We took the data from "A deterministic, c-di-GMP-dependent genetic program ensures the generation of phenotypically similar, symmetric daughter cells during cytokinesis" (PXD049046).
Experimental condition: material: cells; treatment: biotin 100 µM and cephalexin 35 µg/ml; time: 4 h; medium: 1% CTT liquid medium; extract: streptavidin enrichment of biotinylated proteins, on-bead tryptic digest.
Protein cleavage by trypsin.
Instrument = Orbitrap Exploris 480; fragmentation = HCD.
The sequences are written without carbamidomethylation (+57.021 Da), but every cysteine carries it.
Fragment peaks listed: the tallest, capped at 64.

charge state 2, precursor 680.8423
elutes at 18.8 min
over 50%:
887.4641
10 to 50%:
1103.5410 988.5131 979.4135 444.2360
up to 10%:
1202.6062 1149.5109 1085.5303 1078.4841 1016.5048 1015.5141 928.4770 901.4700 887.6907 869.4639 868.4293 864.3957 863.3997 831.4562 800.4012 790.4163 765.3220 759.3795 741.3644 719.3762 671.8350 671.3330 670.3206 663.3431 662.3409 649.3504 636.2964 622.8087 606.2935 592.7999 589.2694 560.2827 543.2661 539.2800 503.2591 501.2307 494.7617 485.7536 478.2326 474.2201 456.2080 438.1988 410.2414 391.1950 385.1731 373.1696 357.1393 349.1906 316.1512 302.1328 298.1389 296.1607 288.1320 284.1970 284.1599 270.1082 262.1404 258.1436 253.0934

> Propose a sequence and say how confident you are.
ASVDTPALQEMAK [very strong, 99%]

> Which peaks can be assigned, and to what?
{"258.1436": "b3", "298.1389": "internal VDT-H2O", "302.1328": "internal SVD", "316.1512": "internal VDT", "349.1906": "y3", "373.1696": "b4", "385.1731": "internal DTPA", "410.2414": "internal PALQ", "444.2360": "y8++", "456.2080": "b5-H2O", "474.2201": "b5", "478.2326": "y4", "485.7536": "y9-H2O++", "494.7617": "y9++", "539.2800": "internal PALQE", "543.2661": "y10-H2O++", "589.2694": "y5-NH3", "592.7999": "y11-H2O++", "606.2935": "y5", "670.3206": "internal PALQEM", "671.8350": "prec-H2O++", "719.3762": "y6", "790.4163": "y7", "869.4639": "y8-H2O", "887.4641": "y8", "988.5131": "y9", "1085.5303": "y10-H2O", "1103.5410": "y10", "1202.6062": "y11"}

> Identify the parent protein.
Myo-inositol-1-phosphate synthase (MXAN_0452, Q1DF51), residues 222 to 234.